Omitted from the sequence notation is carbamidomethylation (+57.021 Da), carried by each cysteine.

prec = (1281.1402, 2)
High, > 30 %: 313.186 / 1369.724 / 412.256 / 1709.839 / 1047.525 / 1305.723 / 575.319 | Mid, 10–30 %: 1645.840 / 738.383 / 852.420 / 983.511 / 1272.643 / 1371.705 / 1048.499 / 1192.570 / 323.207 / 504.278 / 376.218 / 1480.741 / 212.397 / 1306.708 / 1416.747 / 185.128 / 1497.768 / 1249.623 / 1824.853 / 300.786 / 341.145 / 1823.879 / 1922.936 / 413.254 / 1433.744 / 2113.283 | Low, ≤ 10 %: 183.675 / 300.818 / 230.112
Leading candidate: AIQVYYNPDQPPKPGM[Oxidation]IEGATQK, near certain, 99%
Monoisotopic mass: 2560.2632 Da
Cleavages seen: 12 of 22
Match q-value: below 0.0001
From protein: Fibrinogen gamma chain (Fgg, P02680)
Order not shown by the fragments: A1-I2, P8-D9, P12-K13, P14-E18, G19-A20, T21-K23
Labelled peaks:
y3 +TQK: 376.218
y5 +GA: 504.278
y10: 1047.525
y12 +PK: 1272.643
y13 +P: 1369.724
y14 +Q: 1497.768
y16 +PD: 1709.839
y17 +N: 1823.879
b2 +AI: 185.128
b3 +Q: 313.186
b4 +V: 412.256
b5 +Y: 575.319
b6 +Y: 738.383
b7 +N: 852.420
b10 +PDQ: 1192.570
y10-CH4SO: 983.511
y13-CH4SO: 1305.723
y14-NH3: 1480.741
internal TQ: 230.112
internal PPK: 323.207
internal PDQ: 341.145

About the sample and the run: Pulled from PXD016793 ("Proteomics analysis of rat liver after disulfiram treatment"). The biological material was derived from Rattus norvegicus. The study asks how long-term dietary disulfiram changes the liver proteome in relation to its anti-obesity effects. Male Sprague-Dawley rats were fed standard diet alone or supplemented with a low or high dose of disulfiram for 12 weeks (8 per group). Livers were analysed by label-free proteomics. Recorded for this sample: strain: Sprague-Dawley; material: liver; treatment: disulfiram; dose: 100 mg/kg body weight; medium: standard diet; time: 12 weeks. Digestion enzyme: trypsin. Acquisition: HCD on Q Exactive.